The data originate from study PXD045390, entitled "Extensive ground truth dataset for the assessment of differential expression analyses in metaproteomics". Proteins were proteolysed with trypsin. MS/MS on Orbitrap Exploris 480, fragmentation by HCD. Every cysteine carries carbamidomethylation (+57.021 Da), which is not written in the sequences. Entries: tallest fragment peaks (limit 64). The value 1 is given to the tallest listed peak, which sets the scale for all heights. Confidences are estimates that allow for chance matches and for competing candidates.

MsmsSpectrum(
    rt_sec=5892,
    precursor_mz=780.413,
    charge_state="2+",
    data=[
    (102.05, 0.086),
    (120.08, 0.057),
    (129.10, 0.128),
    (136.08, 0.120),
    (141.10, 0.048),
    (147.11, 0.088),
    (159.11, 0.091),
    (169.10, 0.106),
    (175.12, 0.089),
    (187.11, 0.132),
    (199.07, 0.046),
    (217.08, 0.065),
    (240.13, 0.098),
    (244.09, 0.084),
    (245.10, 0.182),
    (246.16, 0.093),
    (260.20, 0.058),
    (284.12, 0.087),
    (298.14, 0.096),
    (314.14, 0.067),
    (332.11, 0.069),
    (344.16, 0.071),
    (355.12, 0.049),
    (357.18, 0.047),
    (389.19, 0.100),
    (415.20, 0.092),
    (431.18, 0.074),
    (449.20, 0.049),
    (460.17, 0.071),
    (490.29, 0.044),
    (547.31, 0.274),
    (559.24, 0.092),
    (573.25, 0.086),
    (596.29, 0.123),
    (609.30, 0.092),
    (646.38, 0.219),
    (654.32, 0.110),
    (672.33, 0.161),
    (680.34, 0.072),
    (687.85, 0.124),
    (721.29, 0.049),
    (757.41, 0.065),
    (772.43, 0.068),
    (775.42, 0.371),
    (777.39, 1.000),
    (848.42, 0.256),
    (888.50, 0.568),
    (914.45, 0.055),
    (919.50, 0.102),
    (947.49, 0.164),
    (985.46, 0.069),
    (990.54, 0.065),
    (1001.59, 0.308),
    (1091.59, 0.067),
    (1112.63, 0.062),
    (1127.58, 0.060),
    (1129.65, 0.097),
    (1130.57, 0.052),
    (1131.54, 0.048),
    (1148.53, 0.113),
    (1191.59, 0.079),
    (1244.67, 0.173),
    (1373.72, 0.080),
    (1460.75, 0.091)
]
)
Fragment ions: y1 at 147.11; y2 at 260.20; y4 at 490.29; y5 at 547.31; y6 at 646.38; y7 at 775.42; y8 at 888.50; y9 at 1001.59; y10 at 1129.65; y11 at 1244.67; y12 at 1373.72; y13 at 1460.75; b2 at 187.11; b4 at 431.18; b5 at 559.24; b6 at 672.33; b8 at 914.45; y1-H2O at 129.10; y7-H2O at 757.41; y10-NH3 at 1112.63; b2-H2O at 169.10; b3-H2O at 298.14; a2 at 159.11; int. SE-H2O at 199.07; int. SE at 217.08; int. DQ at 244.09; int. SED at 332.11; int. DQL at 357.18; int. SEDQ at 460.17; immonium E at 102.05
Best hit: VSEDQLLEVGTEIK
Est. probability: 99%
Calculated monoisotopic mass: 1558.8090 Da
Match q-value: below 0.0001
Source protein: Large ribosomal subunit protein uL3 (rplC, Q1MIE1)
Position in protein: 85-98
Likely interfering peptide: EKWDLPTDYPM(+15.99)VAPAYAEAR [z=3] - y1 at 175.12; y2 at 246.16; y5 at 609.30; y6 at 680.34; y7 at 777.39; y8 at 848.42; y9 at 947.49; b8 at 985.46; b9 at 1148.53; y11 at 1191.59